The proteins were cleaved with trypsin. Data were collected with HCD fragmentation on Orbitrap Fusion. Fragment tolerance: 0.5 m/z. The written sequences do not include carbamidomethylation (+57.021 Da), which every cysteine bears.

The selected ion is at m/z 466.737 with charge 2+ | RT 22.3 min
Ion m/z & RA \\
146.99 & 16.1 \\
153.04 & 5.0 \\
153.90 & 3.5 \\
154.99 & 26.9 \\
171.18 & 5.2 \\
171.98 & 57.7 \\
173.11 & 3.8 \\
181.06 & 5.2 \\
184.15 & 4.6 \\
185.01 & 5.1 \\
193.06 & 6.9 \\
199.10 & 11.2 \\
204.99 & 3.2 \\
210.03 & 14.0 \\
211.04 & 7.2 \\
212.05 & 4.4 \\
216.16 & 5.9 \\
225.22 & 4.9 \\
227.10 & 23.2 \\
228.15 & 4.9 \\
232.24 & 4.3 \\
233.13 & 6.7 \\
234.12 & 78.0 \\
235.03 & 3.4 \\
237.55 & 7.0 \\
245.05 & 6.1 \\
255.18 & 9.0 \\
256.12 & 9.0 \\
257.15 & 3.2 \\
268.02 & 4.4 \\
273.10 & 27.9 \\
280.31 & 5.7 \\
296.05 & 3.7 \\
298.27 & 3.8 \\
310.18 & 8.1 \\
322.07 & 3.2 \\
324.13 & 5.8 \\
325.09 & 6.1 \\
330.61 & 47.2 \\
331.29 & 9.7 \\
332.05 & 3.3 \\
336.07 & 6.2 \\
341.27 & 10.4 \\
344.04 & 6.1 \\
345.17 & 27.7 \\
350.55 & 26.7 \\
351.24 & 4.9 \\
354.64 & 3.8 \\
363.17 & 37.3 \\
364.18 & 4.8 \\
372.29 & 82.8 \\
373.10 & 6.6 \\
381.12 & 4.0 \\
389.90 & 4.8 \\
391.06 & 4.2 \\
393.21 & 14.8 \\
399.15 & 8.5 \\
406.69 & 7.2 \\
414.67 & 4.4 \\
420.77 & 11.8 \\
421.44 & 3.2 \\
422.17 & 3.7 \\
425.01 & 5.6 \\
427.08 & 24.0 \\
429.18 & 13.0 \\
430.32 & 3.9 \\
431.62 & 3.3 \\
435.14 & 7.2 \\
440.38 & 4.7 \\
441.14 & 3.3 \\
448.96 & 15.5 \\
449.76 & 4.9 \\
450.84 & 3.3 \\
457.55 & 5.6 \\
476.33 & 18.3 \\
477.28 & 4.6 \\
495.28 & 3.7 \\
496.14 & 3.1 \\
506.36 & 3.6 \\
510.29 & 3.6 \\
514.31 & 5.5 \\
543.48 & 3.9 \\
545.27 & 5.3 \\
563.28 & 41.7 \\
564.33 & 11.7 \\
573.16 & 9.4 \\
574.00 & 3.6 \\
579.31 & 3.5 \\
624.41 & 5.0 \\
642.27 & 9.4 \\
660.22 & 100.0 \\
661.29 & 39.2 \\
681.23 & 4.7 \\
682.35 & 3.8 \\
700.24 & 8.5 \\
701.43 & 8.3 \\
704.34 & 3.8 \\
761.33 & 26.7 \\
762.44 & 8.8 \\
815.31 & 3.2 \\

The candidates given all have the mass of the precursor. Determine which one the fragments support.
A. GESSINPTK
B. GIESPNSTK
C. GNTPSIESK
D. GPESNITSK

C
How many b and y ions does each candidate match? 3 for A, 5 for B, 12 for C and 5 for D.

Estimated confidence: confident
Interpreted peaks: 660.22 y6, 372.29 y7-H2O 2+, 234.12 y2, 171.98 b2, 330.61 y6 2+, 563.28 y5, 661.29 y6 iso1, 363.17 y3, 273.10 b3, 345.17 y3-H2O, 154.99 b2-NH3, 761.33 y7, 476.33 y4, 146.99 y1, 429.18 a5 or y8-H2O 2+, 564.33 y5 iso1, 642.27 y6-H2O, 256.12 b3-NH3, 255.18 b3-H2O, 762.44 y7 iso1, 545.27 y5-H2O, 364.18 y3 iso1, 477.28 y4 iso1